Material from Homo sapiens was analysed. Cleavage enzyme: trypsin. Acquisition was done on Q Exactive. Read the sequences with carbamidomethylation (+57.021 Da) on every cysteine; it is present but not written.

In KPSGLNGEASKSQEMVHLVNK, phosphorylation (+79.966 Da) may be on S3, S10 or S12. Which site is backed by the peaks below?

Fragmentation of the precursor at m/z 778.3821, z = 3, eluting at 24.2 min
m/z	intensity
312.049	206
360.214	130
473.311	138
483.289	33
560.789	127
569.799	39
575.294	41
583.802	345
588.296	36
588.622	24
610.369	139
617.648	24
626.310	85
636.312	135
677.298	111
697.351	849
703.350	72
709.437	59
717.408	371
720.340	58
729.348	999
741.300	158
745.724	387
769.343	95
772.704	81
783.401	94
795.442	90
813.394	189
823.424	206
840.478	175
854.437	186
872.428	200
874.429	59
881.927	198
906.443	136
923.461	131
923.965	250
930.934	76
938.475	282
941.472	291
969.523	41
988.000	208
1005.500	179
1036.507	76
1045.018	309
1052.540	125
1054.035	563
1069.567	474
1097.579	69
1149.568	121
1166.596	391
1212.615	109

Compatible with b10 at 941.472 and b11 at 1069.567: S12. Not compatible: S10. Take b9 at 854.437, b10 at 941.472 and b11 at 1069.567: this evidence fits S12 and not S3. Modified at S12: KPSGLNGEASKS(+79.97)QEMVHLVNK.

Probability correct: 98%
Fragment matches:
473.311 → y4
610.369 → y5
709.437 → y6
840.478 → y7
969.523 → y8
1097.579 → y9
483.289 → b5
783.401 → b8
854.437 → b9
941.472 → b10
1069.567 → b11
1166.596 → y10-H3PO4
583.802 → y10-H3PO4++
1005.500 → y19-H3PO4++
1054.035 → y20-H3PO4++
923.461 → b10-H2O
1052.540 → b11-NH3
569.799 → b12-H3PO4++
881.927 → b17-H3PO4++
938.475 → b18-H3PO4++
745.724 → precursor-H3PO4+++
772.704 → precursor-NH3+++